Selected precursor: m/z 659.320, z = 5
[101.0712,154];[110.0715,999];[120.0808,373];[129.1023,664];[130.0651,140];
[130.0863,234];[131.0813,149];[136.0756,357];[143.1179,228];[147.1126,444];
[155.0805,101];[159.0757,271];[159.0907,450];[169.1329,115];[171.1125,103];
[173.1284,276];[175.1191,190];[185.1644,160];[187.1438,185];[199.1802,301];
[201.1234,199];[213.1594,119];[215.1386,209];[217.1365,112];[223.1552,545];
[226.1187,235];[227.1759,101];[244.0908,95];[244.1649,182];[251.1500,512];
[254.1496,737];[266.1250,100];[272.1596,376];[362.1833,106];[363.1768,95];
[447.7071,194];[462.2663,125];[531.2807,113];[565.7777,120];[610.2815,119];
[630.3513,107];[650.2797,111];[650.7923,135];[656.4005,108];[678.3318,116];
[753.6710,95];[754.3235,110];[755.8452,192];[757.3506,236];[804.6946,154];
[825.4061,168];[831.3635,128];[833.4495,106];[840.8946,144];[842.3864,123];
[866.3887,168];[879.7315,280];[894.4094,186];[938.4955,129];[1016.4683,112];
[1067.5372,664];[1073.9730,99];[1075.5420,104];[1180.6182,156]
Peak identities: 147.1126 is y1 +K, 610.2815 is y5, 757.3506 is y6 +F, 894.4094 is y7 +H, 447.7071 is y7^2, 565.7777 is y9^2 +VH, 755.8452 is y12^2 +HQD, 840.8946 is y14^2 +GL, 1016.4683 is y17^2 +GMY, 1073.9730 is y18^2 +N(+0.98), 804.6946 is y20^3 +HQ, 879.7315 is y22^3 +PQ, 159.0757 is b2 +AS, 272.1596 is b3 +L, 656.4005 is b7, 129.1023 is y1-H2O, 130.0863 is y1-NH3, 254.1496 is b3-H2O, 131.0813 is a2, 244.1649 is a3, 143.1179 is internal GL-CO, 171.1125 is internal GL, 173.1284 is internal SL-CO, 187.1438 is internal LT-CO, 199.1802 is internal LL-CO, 201.1234 is internal SL, 215.1386 is internal LT, 223.1552 is internal LH-CO, 226.1187 is internal PQ, 227.1759 is internal LL, 244.0908 is internal QN(+0.98), 251.1500 is internal LH, 266.1250 is internal QH, 363.1768 is internal PQH, 101.0712 is Imm-Q, 110.0715 is Imm-H, 120.0808 is Imm-F, 136.0756 is Imm-Y
Candidates, best first:
1. ASLLTGLPQHQN(+0.98)GMYGLHQDVHHFNSFDK (80%)

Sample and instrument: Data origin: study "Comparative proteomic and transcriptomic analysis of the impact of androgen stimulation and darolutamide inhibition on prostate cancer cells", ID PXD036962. The analysed material came from Homo sapiens. Recorded for this sample: strain: VCaP; material: prostate cancer cell line. For digestion, trypsin was used. Fragmentation: HCD; instrument: Q Exactive Plus.